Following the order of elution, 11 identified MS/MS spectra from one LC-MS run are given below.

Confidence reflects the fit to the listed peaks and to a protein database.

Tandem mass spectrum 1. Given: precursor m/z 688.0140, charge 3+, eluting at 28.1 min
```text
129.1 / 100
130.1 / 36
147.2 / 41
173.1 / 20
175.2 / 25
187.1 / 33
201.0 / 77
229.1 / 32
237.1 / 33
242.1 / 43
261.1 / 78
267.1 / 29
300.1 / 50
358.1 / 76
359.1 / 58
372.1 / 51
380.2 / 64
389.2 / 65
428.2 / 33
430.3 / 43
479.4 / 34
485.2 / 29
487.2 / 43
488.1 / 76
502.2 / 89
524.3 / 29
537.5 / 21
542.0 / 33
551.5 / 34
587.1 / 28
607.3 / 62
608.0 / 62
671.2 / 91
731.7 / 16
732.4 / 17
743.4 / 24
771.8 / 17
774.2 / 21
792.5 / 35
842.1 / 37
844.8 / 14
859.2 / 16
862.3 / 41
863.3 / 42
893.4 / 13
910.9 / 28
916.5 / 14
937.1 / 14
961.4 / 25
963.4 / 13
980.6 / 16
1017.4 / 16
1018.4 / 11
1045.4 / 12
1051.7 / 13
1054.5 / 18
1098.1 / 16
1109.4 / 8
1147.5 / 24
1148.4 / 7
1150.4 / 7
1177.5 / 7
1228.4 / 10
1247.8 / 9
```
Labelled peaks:
mz,ion
147.2,y1
862.3,y8
961.4,y9
792.5,y14²⁺
842.1,y15²⁺
910.9,y16²⁺
380.2,b3
479.4,b4
551.5,b9²⁺
893.4,b16²⁺
129.1,y1-H2O
Leading candidate: LEHVVKEEHVDISPDGMK (90%)
Modifications: none | Explained intensity: 21% | Observed mass: 2061.020 Da

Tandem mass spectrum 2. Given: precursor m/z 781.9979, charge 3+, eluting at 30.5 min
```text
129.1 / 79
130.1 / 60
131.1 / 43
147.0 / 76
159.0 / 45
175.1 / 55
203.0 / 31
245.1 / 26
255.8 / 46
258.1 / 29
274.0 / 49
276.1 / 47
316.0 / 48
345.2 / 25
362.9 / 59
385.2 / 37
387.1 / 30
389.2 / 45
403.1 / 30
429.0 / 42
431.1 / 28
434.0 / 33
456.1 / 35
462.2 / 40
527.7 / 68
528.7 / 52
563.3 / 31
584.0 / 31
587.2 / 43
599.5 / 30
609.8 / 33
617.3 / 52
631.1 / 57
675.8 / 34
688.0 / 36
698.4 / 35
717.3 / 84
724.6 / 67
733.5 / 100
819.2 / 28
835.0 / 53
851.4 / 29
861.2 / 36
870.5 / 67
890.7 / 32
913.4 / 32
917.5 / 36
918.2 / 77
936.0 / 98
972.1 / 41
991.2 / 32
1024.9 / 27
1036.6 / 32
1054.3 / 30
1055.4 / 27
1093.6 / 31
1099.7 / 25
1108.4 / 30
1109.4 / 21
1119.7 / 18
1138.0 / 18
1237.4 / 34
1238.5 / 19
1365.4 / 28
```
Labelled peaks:
mz,ion
147.0,y1
276.1,y2
462.2,y3
1108.4,y9
1237.4,y10
835.0,y14²⁺
870.5,y15²⁺
936.0,y16²⁺
1093.6,y19²⁺
274.0,b3
403.1,b4
1099.7,b20²⁺
129.1,y1-H2O
258.1,y2-H2O
456.1,y11³⁺ or b5-H2O
1365.4,b13 or y11
1109.4,y9 isotope
1238.5,y10 isotope
Leading candidate: ASDEAMASDTKEEETGTEWEK (99%)
Modifications: none | Explained intensity: 29% | Source protein: Clathrin light chain (cltb.L, A0A8J1MGV6) | Observed mass: 2342.972 Da

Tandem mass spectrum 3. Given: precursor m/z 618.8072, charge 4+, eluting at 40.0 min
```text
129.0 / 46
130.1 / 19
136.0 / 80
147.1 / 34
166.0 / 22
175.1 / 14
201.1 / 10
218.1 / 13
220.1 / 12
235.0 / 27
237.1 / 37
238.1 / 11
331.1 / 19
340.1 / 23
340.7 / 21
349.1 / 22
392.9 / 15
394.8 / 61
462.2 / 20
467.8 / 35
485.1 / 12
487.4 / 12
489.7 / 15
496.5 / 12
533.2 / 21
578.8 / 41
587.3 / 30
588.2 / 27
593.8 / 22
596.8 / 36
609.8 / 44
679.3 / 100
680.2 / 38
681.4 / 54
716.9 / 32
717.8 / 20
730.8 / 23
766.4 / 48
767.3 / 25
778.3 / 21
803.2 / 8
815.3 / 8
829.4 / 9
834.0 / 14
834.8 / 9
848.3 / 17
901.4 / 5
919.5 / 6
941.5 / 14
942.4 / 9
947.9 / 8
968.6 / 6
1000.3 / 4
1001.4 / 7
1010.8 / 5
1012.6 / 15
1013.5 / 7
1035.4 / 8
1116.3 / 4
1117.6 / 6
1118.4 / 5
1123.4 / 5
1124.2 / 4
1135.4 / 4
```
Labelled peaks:
mz,ion
147.1,y1
218.1,y2
331.1,y3
166.0,y3²⁺
679.3,y6
340.1,y6²⁺
778.3,y7
941.5,y8
1012.6,y9
829.4,b6
1001.4,b8
1116.3,b9
587.3,b10²⁺
681.4,b12²⁺
730.8,b13²⁺
766.4,b14²⁺
848.3,b15²⁺
129.0,y1-H2O
201.1,y2-NH3
136.0,Imm-Y
680.2,y6 isotope
942.4,y8 isotope
1013.5,y9 isotope
Leading candidate: NWRDKEATDGMGVAYVPNHIAK (99%)
Modifications: none | Explained intensity: 47% | Observed mass: 2471.200 Da

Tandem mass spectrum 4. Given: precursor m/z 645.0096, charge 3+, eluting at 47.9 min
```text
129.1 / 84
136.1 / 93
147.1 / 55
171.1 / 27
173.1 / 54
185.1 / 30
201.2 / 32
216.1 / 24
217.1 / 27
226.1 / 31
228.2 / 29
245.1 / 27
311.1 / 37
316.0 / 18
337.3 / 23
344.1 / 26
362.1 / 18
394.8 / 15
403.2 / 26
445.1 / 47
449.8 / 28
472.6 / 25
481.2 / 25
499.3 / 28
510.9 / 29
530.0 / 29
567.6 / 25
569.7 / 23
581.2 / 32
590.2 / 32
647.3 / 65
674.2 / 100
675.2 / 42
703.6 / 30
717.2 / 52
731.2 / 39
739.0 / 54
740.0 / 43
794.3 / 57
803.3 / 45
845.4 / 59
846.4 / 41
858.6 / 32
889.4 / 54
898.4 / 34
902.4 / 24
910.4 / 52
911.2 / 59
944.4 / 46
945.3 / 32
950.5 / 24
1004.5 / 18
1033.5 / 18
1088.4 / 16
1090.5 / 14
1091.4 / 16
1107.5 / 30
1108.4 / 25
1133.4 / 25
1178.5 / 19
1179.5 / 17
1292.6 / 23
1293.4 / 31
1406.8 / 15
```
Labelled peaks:
mz,ion
147.1,y1
717.2,y6
845.4,y7
944.4,y8
472.6,y8²⁺
1107.5,y9
1178.5,y10
590.2,y10²⁺
1292.6,y11
647.3,y11²⁺
703.6,y12²⁺
739.0,y13²⁺
803.3,y14²⁺
910.4,y16²⁺
201.2,b2
1088.4,b10
129.1,y1-H2O
245.1,y2-NH3
344.1,y3-NH3
499.3,y4-H2O
1090.5,y9-NH3
311.1,b3-H2O
173.1,a2
136.1,Imm-Y
846.4,y7 isotope
945.3,y8 isotope
1108.4,y9 isotope
1179.5,y10 isotope
Leading candidate: ISQQALNAYVQAERVDK (99%)
Modifications: none | Explained intensity: 50% | Observed mass: 1932.007 Da

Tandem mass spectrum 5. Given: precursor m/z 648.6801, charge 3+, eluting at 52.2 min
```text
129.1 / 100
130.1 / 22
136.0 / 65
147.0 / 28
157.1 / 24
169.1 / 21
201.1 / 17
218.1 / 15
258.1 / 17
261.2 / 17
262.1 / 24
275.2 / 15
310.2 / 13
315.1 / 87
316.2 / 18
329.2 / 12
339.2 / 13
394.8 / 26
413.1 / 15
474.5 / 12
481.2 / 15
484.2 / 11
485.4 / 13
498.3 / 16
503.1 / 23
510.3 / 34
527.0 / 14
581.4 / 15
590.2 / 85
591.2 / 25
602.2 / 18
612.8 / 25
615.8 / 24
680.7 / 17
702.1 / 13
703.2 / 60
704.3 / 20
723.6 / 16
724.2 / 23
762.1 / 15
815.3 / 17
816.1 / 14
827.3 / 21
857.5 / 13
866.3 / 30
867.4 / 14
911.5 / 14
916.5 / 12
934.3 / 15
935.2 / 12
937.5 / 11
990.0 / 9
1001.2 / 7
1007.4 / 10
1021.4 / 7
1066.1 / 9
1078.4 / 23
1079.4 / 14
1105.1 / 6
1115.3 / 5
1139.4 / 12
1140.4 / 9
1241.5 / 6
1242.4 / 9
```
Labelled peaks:
mz,ion
147.0,y1
218.1,y2
315.1,y3
503.1,y5
590.2,y6
703.2,y7
866.3,y8
937.5,y9
1139.4,y11
724.2,y14²⁺
498.3,b4
1007.4,b9
1078.4,b10
1241.5,b11
815.3,b15²⁺
129.1,y1-H2O
136.0,Imm-Y
591.2,y6 isotope
704.3,y7 isotope
867.4,y8 isotope
1079.4,b10 isotope
1140.4,y11 isotope
Leading candidate: IKQQPPLSDAYLSGMPAK (99%)
Modifications: none | Explained intensity: 52% | Observed mass: 1943.018 Da

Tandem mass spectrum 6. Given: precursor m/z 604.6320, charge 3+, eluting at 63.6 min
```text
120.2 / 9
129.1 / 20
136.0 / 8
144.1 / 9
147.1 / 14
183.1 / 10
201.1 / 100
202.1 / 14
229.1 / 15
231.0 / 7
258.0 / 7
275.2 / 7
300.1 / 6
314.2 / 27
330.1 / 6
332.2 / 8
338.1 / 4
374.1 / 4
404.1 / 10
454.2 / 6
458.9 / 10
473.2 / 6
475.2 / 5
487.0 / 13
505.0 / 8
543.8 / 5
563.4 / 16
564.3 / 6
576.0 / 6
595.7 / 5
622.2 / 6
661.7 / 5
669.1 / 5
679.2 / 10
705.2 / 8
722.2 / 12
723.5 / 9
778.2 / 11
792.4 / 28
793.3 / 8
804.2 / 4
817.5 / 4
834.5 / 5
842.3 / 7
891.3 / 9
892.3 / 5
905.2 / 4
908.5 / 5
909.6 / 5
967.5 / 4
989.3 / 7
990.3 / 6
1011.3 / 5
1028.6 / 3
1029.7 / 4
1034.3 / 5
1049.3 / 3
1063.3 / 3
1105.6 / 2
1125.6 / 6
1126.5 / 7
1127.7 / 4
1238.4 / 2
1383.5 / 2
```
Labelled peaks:
mz,ion
147.1,y1
275.2,y2
679.2,y5
778.2,y6
891.3,y7
1028.6,y8
1125.6,y9
563.4,y9²⁺
1383.5,y11
792.4,y13²⁺
229.1,b2
300.1,b3
1034.3,b9
129.1,y1-H2O
258.0,y2-NH3
404.1,y3-H2O
201.1,a2
120.2,Imm-F
892.3,y7 isotope
Leading candidate: DLAEEEPHLVEQFQK (99%)
Modifications: none | Explained intensity: 48% | Source protein: Peroxisomal biogenesis factor 19 (pex19.S, Q5PPS3) | Observed mass: 1810.874 Da

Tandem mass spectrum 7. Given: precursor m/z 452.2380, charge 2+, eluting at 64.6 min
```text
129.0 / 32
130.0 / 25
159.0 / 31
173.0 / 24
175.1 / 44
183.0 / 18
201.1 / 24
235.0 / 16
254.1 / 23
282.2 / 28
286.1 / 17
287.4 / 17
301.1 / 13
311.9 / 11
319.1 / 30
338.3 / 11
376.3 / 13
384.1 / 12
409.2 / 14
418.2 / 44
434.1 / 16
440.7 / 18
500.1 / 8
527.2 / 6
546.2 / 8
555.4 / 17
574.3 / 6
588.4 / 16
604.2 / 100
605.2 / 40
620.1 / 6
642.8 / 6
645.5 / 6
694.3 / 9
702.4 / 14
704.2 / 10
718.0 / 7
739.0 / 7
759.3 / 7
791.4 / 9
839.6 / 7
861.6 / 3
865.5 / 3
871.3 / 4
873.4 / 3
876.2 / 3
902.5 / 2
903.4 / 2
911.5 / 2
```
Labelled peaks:
mz,ion
175.1,y1
319.1,y3
418.2,y4
604.2,y5
201.1,b2
301.1,y3-H2O
183.0,b2-H2O
282.2,b3-H2O
173.0,a2
159.0,Imm-W
605.2,y5 isotope
Leading candidate: (+42.01)-ASVWVGSR (99%)
Modifications: acetylation on the N-terminus | Explained intensity: 50% | Observed mass: 902.461 Da

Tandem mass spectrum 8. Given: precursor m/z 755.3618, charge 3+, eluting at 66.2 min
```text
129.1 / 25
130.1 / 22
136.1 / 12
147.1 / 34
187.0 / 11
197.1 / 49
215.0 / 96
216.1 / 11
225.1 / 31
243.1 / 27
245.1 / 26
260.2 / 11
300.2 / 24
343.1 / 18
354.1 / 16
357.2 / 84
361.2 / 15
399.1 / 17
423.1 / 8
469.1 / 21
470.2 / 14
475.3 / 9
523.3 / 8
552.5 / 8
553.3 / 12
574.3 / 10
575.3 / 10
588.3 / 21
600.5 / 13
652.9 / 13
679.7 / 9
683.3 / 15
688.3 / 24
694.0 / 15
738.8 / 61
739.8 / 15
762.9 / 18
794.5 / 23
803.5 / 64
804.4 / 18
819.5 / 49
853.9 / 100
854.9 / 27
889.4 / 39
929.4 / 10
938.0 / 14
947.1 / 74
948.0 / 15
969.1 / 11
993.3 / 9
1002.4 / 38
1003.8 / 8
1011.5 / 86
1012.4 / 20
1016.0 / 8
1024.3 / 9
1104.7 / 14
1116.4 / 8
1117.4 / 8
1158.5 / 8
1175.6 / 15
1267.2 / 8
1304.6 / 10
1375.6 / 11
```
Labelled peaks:
mz,ion
147.1,y1
260.2,y2
361.2,y3
475.3,y4
574.3,y5
1104.7,y9
1175.6,y10
588.3,y10²⁺
1304.6,y11
652.9,y11²⁺
1375.6,y12
688.3,y12²⁺
738.8,y13²⁺
803.5,y14²⁺
853.9,y15²⁺
947.1,y17²⁺
1011.5,y18²⁺
243.1,b2
129.1,y1-H2O
794.5,y14-H2O²⁺
938.0,y17-H2O²⁺
225.1,b2-H2O
354.1,b3-H2O
469.1,b4-H2O
215.0,a2
889.4,b8 or y16²⁺
Leading candidate: ELEDATETAEAMNREVNTLK (99%)
Modifications: none | Explained intensity: 56% | Source protein: Myosin-9 (myh9.S, A0A1L8GGP5) | Observed mass: 2263.064 Da

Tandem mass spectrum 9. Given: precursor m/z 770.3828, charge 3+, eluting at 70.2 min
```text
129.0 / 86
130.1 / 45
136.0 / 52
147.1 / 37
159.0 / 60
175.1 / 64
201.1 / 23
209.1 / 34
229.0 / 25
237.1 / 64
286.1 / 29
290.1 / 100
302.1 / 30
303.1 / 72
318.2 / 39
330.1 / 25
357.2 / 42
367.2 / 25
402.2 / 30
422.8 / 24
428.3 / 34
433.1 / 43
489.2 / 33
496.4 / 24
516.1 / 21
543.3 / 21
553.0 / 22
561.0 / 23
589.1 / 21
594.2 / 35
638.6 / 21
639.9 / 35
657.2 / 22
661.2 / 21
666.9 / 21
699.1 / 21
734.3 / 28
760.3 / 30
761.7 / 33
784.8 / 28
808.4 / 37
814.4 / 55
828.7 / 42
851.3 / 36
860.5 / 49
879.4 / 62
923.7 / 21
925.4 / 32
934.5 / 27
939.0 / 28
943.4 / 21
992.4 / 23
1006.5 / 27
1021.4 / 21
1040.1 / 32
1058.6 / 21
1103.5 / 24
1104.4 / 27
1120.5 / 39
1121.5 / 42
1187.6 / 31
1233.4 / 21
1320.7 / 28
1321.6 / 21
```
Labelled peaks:
mz,ion
147.1,y1
357.2,y3
428.3,y4
543.3,y5
808.4,y7
879.4,y8
992.4,y9
1120.5,y10
561.0,y10²⁺
1233.4,y11
1320.7,y12
661.2,y12²⁺
939.0,y17²⁺
318.2,b2
433.1,b3
129.0,y1-H2O
290.1,a2
159.0,Imm-W
1321.6,y12 isotope
Leading candidate: MWDLNSNQSIQIAQHDAPIK (99%)
Modifications: none | Explained intensity: 35% | Source protein: Rae1 protein homolog (rae1.S, Q7ZZY7) | Observed mass: 2308.127 Da

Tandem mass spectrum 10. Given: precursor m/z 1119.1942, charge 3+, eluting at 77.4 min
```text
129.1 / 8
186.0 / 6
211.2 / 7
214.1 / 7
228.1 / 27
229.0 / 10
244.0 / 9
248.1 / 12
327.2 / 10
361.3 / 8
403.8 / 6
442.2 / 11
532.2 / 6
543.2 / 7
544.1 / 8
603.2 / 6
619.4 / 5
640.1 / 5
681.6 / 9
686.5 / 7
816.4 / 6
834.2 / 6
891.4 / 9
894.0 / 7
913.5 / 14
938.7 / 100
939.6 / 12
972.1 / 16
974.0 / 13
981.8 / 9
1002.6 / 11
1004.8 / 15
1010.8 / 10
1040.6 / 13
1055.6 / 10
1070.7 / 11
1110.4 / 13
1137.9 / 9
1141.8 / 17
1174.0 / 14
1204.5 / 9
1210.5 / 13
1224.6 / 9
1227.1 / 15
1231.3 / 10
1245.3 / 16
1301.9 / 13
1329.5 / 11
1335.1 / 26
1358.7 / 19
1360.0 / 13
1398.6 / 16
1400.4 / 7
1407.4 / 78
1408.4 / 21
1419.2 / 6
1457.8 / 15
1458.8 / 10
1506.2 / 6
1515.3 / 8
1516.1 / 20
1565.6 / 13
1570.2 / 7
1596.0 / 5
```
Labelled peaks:
mz,ion
248.1,y2
361.3,y3
834.2,y7
913.5,y15²⁺
1141.8,y19²⁺
1210.5,y20²⁺
1358.7,y23²⁺
1407.4,y24²⁺
938.7,y24³⁺
1457.8,y25²⁺
1515.3,y26²⁺
1010.8,y26³⁺
228.1,b2
327.2,b3
442.2,b4
543.2,b5
640.1,b6
1070.7,b28³⁺
129.1,y1-H2O
816.4,y7-H2O
1002.6,y8-H2O
1506.2,y26-H2O²⁺
211.2,b2-NH3
Leading candidate: INVDTPPEAHQNVDFGGSDRWWEQTDLTK (99%)
Modifications: none | Explained intensity: 48% | Source protein: Leucine-rich repeat-containing protein 40 (lrrc40, Q6GPJ5) | Observed mass: 3354.561 Da

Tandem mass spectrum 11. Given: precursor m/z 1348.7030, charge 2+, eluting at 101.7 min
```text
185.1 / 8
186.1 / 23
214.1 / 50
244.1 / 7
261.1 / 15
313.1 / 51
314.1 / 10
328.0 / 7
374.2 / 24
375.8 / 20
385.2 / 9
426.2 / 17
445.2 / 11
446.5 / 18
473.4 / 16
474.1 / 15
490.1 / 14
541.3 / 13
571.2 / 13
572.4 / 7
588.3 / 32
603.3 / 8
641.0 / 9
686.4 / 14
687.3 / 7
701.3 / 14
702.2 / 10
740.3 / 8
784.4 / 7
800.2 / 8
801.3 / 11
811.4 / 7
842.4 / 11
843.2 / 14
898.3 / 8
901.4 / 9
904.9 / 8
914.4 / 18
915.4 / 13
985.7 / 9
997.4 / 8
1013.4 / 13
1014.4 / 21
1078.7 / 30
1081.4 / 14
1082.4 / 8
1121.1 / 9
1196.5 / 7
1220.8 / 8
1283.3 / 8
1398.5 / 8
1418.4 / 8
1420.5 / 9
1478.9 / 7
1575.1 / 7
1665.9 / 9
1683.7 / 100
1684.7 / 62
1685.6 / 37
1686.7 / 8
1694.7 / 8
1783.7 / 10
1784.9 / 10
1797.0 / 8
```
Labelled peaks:
mz,ion
490.1,y4
603.3,y5
740.3,y6
811.4,y7
997.4,y9
1683.7,y17
842.4,y17²⁺
1078.7,y21²⁺
214.1,b2
313.1,b3
426.2,b4
541.3,b5
801.3,b7
914.4,b8
1013.4,b9
1398.5,y13-NH3
784.4,b7-NH3
186.1,a2
985.7,a9
1196.5,a12
1684.7,y17 isotope
Leading candidate: NVVIDPYLVPGGGASEMSVAHILTEK (90%)
Modifications: none | Explained intensity: 48% | Observed mass: 2695.391 Da

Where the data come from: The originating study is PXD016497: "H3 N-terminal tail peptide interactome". The sample was sourced from Xenopus laevis. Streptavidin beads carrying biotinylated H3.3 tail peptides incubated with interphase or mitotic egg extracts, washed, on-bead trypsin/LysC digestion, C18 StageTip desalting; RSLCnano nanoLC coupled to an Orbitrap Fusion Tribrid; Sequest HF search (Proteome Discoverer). Experimental condition: material: egg extract; extract: biotinylated H3.3 N-terminal tail peptide pull-down, streptavidin beads. Digestion protease: trypsin. The experiment used HCD for fragmentation. The fragment scans are low resolution (about ±0.5 m/z).